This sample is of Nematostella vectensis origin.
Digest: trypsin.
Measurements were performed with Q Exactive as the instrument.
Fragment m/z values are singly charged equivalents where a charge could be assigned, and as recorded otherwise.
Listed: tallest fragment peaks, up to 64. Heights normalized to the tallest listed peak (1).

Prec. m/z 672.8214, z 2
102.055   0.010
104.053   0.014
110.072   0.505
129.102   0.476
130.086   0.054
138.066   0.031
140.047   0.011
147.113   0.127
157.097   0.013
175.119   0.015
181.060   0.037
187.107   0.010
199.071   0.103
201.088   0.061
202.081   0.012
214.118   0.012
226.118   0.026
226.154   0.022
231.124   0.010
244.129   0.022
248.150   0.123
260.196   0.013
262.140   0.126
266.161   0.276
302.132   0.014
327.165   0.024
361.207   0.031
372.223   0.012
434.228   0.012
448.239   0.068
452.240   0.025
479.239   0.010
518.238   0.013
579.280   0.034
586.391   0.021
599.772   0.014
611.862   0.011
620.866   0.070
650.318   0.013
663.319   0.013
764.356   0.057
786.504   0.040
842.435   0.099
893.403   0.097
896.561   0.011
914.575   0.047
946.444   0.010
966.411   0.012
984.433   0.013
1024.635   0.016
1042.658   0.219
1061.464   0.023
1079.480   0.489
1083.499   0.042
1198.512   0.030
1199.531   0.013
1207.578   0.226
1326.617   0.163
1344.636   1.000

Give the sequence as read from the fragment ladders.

Given a precursor m/z of 672.8214 and a charge of 2+, the neutral mass equals 1343.628 Da.

From a start of water plus a proton (19.018), the y ions read from the C-terminal end:
y1 147.113: +128.095 = K
y2 262.140: +115.027 = D
y3 361.207: +99.067 = V
y4 448.239: +87.032 = S
y5 579.280: +131.041 = M
y6 650.318: +71.038 = A
y7 764.356: +114.038 = N
y8 893.403: +129.047 = E
y9 1079.480: +186.077 = W
y10 1207.578: +128.098 = K
Whole peptide (MH+) minus the last y ion: 137.06 = H

From a start of one proton (1.007), the b ions read from the N-terminal end:
b2 266.161: +265.154 = a gap consistent with H + K
b3 452.240: +186.079 = W
b? 984.433: +532.193 = a gap, not read here
b? 1083.499: +99.066 = V
From the last b ion up to MH+ less water: 243.13 = a gap consistent with D + K, or R + S

Match: HKWENAMSVDK, calculated mass 1343.629 Da.

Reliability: very strong
Ion assignments: imm(E) 102.06; imm(M) 104.05; imm(H) 110.07; y1-H2O 129.10; y1-NH3 130.09; y1 147.11; internal-SV 187.11; y2-H2O 244.13; b2-H2O 248.15; y2 262.14; b2 266.16; internal-SVD 302.13; y3 361.21; b3-H2O 434.23; y4 448.24; b3 452.24; y5 579.28; b10++ 599.77; y6 650.32; y7 764.36; y8 893.40; b8 984.43; y9-H2O 1061.46; y9 1079.48; b9 1083.50; y10 1207.58; parent 1344.64